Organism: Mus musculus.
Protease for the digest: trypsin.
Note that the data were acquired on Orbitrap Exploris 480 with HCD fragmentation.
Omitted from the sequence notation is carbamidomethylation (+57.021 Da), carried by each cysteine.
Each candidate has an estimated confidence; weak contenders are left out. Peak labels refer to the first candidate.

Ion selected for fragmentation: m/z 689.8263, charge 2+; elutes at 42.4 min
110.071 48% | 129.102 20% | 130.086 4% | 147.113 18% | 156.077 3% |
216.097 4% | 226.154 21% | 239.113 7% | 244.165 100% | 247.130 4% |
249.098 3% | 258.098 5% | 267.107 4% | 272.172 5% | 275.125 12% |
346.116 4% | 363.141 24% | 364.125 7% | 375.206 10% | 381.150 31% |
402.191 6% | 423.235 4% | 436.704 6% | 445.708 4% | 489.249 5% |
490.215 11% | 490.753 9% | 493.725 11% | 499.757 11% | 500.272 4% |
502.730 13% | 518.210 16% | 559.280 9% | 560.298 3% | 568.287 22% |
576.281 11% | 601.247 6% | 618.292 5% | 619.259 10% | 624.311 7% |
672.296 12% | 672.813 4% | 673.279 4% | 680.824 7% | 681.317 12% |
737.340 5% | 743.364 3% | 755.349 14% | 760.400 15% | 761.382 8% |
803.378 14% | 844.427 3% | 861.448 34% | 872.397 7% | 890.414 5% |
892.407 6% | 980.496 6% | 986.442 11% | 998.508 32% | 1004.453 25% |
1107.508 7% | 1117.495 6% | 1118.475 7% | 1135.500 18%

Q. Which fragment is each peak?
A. {"Imm-H": 110.071, "y1-H2O+": 129.102, "y1-NH3+": 130.086, "y1+": 147.113, "a2+": 216.097, "y2-H2O+": 226.154, "int HT": 239.113, "y2+": 244.165, "int HH-CO": 247.130, "int EH-H2O": 249.098, "int EH": 267.107, "int HH": 275.125, "b3-H2O+": 363.141, "b3-NH3+": 364.125, "y3+": 375.206, "b3+": 381.150, "b7++": 402.191, "int HTAL": 423.235, "b8-H2O++": 436.704, "b8++": 445.708, "y4+": 489.249, "a4+": 490.215, "y9-H2O++": 490.753, "b9-H2O++": 493.725, "y9++": 499.757, "b9++": 502.730, "b4+": 518.210, "y10-H2O++": 559.280, "y10++": 568.287, "y5+": 576.281, "b5-H2O+": 601.247, "b5+": 619.259, "precursor-H2O++": 680.824, "precursor-NH3++": 681.317, "y7+": 760.400, "b7+": 803.378, "y8-NH3+": 844.427, "y8+": 861.448, "b8-H2O+": 872.397, "b8+": 890.414, "y9-H2O+": 980.496, "b9-H2O+": 986.442, "y9+": 998.508, "b9+": 1004.453, "b10-NH3+": 1118.475, "b10+": 1135.500}

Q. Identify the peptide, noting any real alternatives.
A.
1. NEHHTALSNMPK, probability 99%

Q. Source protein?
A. Leucyl-cystinyl aminopeptidase (Lnpep, Q8C129), residues 322 to 333.

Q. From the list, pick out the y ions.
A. y1, y2, y3, y4, y5, y7, y8, y9 and y10.

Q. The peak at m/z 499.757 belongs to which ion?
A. You are looking at y9++ at m/z 499.757, which corresponds to the last 9 residues (HTALSNMPK), charge 2+.